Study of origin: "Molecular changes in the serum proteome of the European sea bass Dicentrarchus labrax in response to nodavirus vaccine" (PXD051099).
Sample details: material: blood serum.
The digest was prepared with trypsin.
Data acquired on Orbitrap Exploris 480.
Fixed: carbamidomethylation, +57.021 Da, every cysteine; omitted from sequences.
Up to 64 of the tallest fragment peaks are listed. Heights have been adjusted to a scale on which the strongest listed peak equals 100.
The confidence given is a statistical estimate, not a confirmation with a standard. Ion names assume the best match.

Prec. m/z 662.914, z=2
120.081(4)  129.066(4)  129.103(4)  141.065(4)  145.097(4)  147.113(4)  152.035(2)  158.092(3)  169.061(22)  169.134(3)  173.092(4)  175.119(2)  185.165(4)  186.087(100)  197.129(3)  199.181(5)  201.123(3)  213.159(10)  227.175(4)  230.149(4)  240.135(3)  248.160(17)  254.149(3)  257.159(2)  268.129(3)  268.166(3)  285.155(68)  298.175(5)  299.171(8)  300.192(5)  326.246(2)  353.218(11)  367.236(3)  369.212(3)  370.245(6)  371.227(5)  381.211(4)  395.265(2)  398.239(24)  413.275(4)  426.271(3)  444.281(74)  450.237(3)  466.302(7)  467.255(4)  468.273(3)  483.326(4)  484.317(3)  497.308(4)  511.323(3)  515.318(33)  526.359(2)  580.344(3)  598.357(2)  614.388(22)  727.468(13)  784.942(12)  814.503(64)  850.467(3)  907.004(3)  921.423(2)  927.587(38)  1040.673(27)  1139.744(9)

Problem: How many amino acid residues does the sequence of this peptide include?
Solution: The peptide is 13 residues long.

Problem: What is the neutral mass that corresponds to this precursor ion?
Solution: Multiplying (m/z − 1.00728) by 2 gives a neutral mass of 1323.813 Da.

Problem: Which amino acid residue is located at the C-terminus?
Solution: Lysine [K].

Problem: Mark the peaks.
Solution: 147.113 y1, 248.160 y2, 444.281 y4, 515.318 y5, 614.388 y6, 727.468 y7, 814.503 y8, 927.587 y9, 1040.673 y10, 1139.744 y11, 186.087 b2, 285.155 b3, 398.239 b4, 511.323 b5, 598.357 b6, 129.103 y1-H2O, 230.149 y2-H2O, 426.271 y4-H2O, 497.308 y5-H2O, 169.061 b2-NH3, 268.129 b3-NH3, 381.211 b4-NH3, 580.344 b6-H2O, 158.092 a2, 257.159 a3, 370.245 a4, 483.326 a5, 169.134 int. PV-CO, 185.165 int. VL-CO, 197.129 int. PV, 199.181 int. LI-CO, 201.123 int. IS, 213.159 int. VL, 227.175 int. LI, 268.166 int. VAP, 298.175 int. PVT, 300.192 int. SLV, 326.246 int. VLI, 367.236 int. VAPV, 369.212 int. APVT, 371.227 int. SLVA, 413.275 int. VLIS

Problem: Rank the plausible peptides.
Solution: GQVLISLVAPVTK
Estimated probability: 99%

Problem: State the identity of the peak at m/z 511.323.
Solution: The m/z 511.323 peak is b5, meaning the first 5 residues (GQVLI), charge 1+.